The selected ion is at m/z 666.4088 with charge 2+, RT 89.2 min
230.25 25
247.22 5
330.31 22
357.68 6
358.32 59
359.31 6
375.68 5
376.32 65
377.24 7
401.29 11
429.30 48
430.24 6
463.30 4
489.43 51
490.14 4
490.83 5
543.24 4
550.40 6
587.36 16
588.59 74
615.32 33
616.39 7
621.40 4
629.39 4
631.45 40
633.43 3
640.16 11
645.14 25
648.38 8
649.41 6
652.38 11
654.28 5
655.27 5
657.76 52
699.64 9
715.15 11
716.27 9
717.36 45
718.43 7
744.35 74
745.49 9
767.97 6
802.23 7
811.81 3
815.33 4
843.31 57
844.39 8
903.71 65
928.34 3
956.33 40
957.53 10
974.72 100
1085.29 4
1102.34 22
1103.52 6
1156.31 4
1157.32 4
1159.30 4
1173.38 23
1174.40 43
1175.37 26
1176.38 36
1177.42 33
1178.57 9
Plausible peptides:
1) [TMT6plex]-QAWEVIK[TMT6plex] | 0.99
Modified residues: a TMT 6/10/11-plex tag on the N-terminus and a TMT 6/10/11-plex tag on K7 | Bond coverage: 6 of 6 | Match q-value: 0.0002 | Protein's organism: Homo sapiens
Peak annotations:
230.25 25 n/a
247.22 5 n/a
330.31 22 a1
357.68 6 n/a
358.32 59 b1
359.31 6 n/a
375.68 5 n/a
376.32 65 y1
377.24 7 y1 isotope
401.29 11 a2
429.30 48 b2
430.24 6 b2 isotope
463.30 4 n/a
489.43 51 y2
490.14 4 n/a
490.83 5 n/a
543.24 4 n/a
550.40 6 n/a
587.36 16 a3
588.59 74 y3
615.32 33 b3
616.39 7 b3 isotope
621.40 4 n/a
629.39 4 n/a
631.45 40 n/a
633.43 3 n/a
640.16 11 n/a
645.14 25 n/a
648.38 8 n/a
649.41 6 n/a
652.38 11 n/a
654.28 5 n/a
655.27 5 n/a
657.76 52 p-H2O++
699.64 9 y4-H2O
715.15 11 n/a
716.27 9 n/a
717.36 45 y4
718.43 7 y4 isotope
744.35 74 b4
745.49 9 b4 isotope
767.97 6 n/a
802.23 7 n/a
811.81 3 n/a
815.33 4 n/a
843.31 57 b5
844.39 8 b5 isotope
903.71 65 y5
928.34 3 n/a
956.33 40 b6
957.53 10 b6 isotope
974.72 100 y6
1085.29 4 n/a
1102.34 22 n/a
1103.52 6 n/a
1156.31 4 n/a
1157.32 4 n/a
1159.30 4 n/a
1173.38 23 n/a
1174.40 43 n/a
1175.37 26 n/a
1176.38 36 n/a
1177.42 33 n/a
1178.57 9 n/a

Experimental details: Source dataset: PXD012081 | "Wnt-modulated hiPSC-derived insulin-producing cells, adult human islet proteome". Origin (species): Homo sapiens. Recorded for this sample: run type: fraction series; material: hiPSC-derived pancreatic endocrine cells and adult pancreatic islets (mixed in TMT pool); extract: basic pH reversed-phase peptide fraction. Proteolysis was carried out with trypsin. MS instrument: Orbitrap Fusion | fragmentation: CID. Fragment tolerance: 0.5 m/z.